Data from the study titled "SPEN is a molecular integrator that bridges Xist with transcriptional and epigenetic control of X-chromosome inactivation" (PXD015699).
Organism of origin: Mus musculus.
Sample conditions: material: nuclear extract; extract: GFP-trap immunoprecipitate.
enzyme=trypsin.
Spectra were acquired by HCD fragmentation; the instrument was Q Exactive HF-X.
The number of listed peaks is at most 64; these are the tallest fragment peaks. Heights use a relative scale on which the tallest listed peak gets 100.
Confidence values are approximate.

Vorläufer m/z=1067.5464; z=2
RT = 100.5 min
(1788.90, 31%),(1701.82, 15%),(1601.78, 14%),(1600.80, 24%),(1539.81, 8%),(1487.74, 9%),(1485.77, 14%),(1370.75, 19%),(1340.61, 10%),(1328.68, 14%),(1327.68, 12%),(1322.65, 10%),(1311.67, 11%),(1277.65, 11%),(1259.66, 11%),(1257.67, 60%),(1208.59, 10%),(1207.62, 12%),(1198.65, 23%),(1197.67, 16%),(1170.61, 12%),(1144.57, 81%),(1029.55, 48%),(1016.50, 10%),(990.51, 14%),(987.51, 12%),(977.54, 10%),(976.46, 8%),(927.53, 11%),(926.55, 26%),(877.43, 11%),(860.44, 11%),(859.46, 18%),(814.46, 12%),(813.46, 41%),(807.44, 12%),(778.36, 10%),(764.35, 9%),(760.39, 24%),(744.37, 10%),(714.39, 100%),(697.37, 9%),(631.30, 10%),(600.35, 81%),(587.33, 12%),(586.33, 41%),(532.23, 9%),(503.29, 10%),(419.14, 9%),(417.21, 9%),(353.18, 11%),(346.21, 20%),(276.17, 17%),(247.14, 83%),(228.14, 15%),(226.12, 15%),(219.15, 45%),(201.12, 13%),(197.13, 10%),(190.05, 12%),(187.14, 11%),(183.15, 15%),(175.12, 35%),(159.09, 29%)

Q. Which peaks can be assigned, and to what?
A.
714.39 y6
247.14 b2
600.35 y5
1144.57 y10
1257.67 y11
1029.55 y9
219.15 a2
813.46 y7
175.12 y1
1788.90 y16
926.55 y8
1600.80 y14
346.21 b3
1370.75 y12
276.17 y2
226.12 PQ internal
228.14 QV internal
990.51 b9
1485.77 y13
201.12 VT internal
877.43 b8
503.29 y4
419.14 STDD internal
764.35 b7
697.37 y6-NH3

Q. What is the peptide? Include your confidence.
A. VFVSTDDLLDCLVNPQVTR
Conf.: near certain, 99%
Lower-ranked matches: -

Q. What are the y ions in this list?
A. y1, y2, y4, y5, y6, y7, y8, y9, y10, y11, y12, y13, y14 and y16.

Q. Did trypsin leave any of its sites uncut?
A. Zero missed sites.

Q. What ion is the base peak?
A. m/z: 714.39 | Ion: y6 | Description: the last 6 residues (NPQVTR), charge 1+

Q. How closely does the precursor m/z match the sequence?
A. We calculate m/z 1067.5461, so the error is +0.3 ppm.